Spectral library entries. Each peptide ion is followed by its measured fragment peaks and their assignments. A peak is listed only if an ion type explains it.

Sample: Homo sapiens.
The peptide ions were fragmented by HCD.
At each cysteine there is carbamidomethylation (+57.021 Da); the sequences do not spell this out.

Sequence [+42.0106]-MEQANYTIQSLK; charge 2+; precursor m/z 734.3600
129.1023 12 = y1-H2O
130.0868 8 = y1-NH3
136.0759 12 = immonium Y
146.0631 22 = a1
147.1129 17 = y1
174.0589 53 = b1
186.0876 14 = internal AN
240.0980 86 = internal EQ-H2O
242.1488 9 = internal IQ
258.1084 68 = internal EQ
260.1992 9 = y2
303.0991 35 = b2
347.2289 21 = y3
431.1588 38 = b3
475.2865 48 = y4
502.2025 36 = b4
588.3781 24 = y5
689.4240 80 = y6
779.3059 15 = b6
852.4835 51 = y7
966.5215 98 = y8
1037.5715 100 = y9
Match probability: 99%

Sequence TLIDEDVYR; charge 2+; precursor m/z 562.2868
136.0759 4 = immonium Y
175.1189 6 = y1
187.1442 100 = a2
199.1806 5 = internal LI-CO
201.1229 2 = internal ID-CO
215.1391 43 = b2
227.1756 1 = internal LI
229.1182 3 = internal ID
245.0763 1 = internal DE
321.1545 1 = y2-NH3
338.1826 4 = y2
360.1050 3 = internal DED
437.2522 13 = y3
455.2207 1 = y7++
552.2777 8 = y4
663.3049 1 = y5-H2O
681.3199 25 = y5
778.3335 1 = y6-H2O
779.3199 1 = y6-NH3
796.3477 71 = y6
891.4265 1 = y7-H2O
909.4315 91 = y7
1022.5148 3 = y8
Match probability: 99%

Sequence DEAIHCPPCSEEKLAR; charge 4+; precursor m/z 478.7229
133.0426 12 = immonium C(cam)
175.1183 13 = y1
217.0811 65 = a2
230.0951 10 = internal CP-CO
244.1702 4 = y4++
245.0759 29 = b2
246.1551 9 = y2
251.1494 12 = internal IH
258.0894 10 = internal CP
270.1014 4 = internal HC-CO
298.0955 26 = internal HC
299.6862 8 = y5-H2O++
316.1128 4 = b3
322.1862 16 = internal AIH
355.1422 4 = internal CPP
359.2385 17 = y3
364.2071 4 = y6-H2O++
396.1991 5 = y10+++
411.1787 6 = internal IHC
416.7275 10 = y7++
482.2162 9 = internal AIHC
487.3325 16 = y4
488.2297 3 = y8-NH3++
495.2290 31 = y12+++
496.7430 14 = y8++
545.2690 61 = y9++
556.6026 9 = y14+++
584.7911 4 = y10-H2O++
585.2896 4 = y10-H2O++ iso1
593.7951 100 = y10++
616.3762 17 = y5
664.8047 5 = y11-H2O++
665.2972 11 = y11-NH3++
673.8094 15 = y11++
745.4152 14 = y6
832.4487 29 = y7
992.4796 14 = y8
1089.5300 24 = y9
1186.5812 10 = y10
Match probability: 99%